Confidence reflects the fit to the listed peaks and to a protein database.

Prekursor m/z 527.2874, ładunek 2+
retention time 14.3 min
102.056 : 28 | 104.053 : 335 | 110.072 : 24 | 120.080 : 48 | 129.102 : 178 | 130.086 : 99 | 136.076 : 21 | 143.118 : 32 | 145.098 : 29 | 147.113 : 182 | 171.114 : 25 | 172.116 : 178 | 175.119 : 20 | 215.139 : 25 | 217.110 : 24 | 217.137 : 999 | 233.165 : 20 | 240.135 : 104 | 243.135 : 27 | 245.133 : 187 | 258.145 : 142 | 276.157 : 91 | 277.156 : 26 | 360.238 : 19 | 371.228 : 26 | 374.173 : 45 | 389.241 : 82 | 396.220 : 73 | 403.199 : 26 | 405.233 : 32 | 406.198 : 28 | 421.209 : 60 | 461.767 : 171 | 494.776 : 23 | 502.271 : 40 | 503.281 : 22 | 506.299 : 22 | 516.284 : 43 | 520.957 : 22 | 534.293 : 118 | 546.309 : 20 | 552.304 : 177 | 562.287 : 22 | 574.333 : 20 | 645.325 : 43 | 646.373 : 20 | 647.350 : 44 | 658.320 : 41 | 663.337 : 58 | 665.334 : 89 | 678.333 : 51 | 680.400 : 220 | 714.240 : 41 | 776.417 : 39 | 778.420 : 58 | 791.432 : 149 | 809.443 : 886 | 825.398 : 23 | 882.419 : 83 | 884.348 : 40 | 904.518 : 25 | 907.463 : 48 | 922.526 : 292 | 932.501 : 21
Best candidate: MIEKYIEK
Confidence: 0.99
Molecular formula: C48H80N10O14S
Calculated mass: 1052.5576 Da
Precursor error: +2.5 ppm
Intensity explained: 80%
Cleavages seen: 7 of 7
Precursor neutral mass: 1052.560 Da
Marked peaks:
  102.056 immonium E
  104.053 immonium M
  129.102 y1-H2O
  130.086 y1-NH3
  136.076 immonium Y
  147.113 y1
  215.139 internal IE-CO
  217.137 a2
  243.135 internal IE
  245.133 b2
  258.145 y2-H2O
  276.157 y2
  277.156 internal YI
  371.228 y3-H2O
  374.173 b3
  389.241 y3
  396.220 y6-H2O++
  403.199 internal EKY-H2O
  406.198 internal YIE
  421.209 internal EKY
  461.767 y7++
  502.271 b4
  534.293 y4-H2O
  552.304 y4
  665.334 b5
  680.400 y5
  778.420 b6
  791.432 y6-H2O
  809.443 y6
  904.518 y7-H2O
  907.463 b7
  922.526 y7

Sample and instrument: Organisms in this study: Nitratidesulfovibrio vulgaris str. Hildenborough and Methanococcus maripaludis S2. The study examines how membrane proteins change when the methanogenic archaeon Methanococcus maripaludis grows in syntrophic coculture with the bacterium Desulfovibrio vulgaris. Monocultures of each partner and cocultures were grown anaerobically in CCMA medium to stationary phase, in 5 biological replicates each, and analysed by label-free proteomics. Sample details: treatment: monoculture; material: whole cells; medium: CCMA medium, anaerobic, 37 °C; time: stationary phase. The peptides come from proteins digested with trypsin. Peptides were fragmented with HCD and the spectra were recorded on Orbitrap Exploris 480.